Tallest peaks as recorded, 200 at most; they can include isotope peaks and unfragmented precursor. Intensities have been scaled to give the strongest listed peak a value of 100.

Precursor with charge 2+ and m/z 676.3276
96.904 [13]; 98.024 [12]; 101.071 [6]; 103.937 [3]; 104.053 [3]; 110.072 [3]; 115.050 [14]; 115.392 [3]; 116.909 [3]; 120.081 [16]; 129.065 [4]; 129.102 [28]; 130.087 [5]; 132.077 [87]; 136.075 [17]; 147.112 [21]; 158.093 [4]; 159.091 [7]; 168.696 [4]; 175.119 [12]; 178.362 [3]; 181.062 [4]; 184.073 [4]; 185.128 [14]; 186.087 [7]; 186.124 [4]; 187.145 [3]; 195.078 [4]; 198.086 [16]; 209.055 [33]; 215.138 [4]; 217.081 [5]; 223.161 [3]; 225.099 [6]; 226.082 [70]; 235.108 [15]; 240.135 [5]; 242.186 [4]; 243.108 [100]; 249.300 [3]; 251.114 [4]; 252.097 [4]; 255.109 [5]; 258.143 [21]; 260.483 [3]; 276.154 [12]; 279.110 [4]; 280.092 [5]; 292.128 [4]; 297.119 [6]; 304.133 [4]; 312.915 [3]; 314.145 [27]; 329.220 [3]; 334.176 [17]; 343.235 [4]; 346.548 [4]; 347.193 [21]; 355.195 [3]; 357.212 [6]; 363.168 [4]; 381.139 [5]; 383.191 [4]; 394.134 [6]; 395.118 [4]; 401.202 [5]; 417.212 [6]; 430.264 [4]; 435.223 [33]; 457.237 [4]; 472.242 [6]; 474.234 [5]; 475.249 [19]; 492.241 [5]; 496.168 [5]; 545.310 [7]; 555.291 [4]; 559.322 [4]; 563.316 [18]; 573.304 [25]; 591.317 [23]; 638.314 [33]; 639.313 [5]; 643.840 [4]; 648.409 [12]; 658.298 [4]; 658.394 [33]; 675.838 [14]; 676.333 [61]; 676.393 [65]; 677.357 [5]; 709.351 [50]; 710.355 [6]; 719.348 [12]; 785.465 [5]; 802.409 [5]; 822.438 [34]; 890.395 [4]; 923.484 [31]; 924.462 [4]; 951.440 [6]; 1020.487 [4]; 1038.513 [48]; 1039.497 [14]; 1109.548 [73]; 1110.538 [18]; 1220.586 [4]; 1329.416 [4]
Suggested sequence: NQADTLAYQAEK (very strong)
Molecular formula: C57H90N16O22
Mass error: -0.7 ppm
Intensity explained: 51%
Bond coverage: 10 of 11
Observed mass: 1350.641 Da
Residues whose order the peaks leave open: N1-Q2
Matched peaks: 101.07 -> immonium Q | 129.10 -> y(1)-18 | 130.09 -> y(1)-17 | 136.08 -> immonium Y | 147.11 -> y(1) | 185.13 -> int(LA) | 187.15 -> int(TL-28) | 215.14 -> int(TL) | 217.08 -> int(DT) | 225.10 -> b(2)-18 | 226.08 -> b(2)-17 | 235.11 -> int(AY) | 243.11 -> b(2) | 258.14 -> y(2)-18 | 276.15 -> y(2) | 292.13 -> int(YQ) | 297.12 -> b(3)-17 | 314.15 -> b(3) | 347.19 -> y(3) | 363.17 -> int(AYQ) | 401.20 -> int(ADTL) | 457.24 -> y(4)-18 | 475.25 -> y(4) | 638.31 -> y(5) | 639.31 -> y(5) iso1 | 676.33 -> parent^2+ | 709.35 -> y(6) | 710.36 -> y(6) iso1 | 822.44 -> y(7) | 923.48 -> y(8) | 1038.51 -> y(9) | 1109.55 -> y(10) | 1220.59 -> y(11)-17

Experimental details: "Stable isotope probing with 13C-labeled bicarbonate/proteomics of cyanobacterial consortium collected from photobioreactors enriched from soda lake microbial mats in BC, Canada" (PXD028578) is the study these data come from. Species: Phormidium sp. OSCR. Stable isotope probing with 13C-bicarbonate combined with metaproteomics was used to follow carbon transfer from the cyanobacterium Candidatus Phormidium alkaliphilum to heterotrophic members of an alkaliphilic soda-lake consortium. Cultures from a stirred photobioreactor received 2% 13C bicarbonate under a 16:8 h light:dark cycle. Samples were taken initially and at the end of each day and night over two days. Sample conditions: material: cell pellet; treatment: 13C-bicarbonate (2% 13C); setting: stirred photobioreactor, 16:8 h light:dark. Protease: trypsin. For these measurements the instrument was Q Exactive and fragmentation was done by HCD.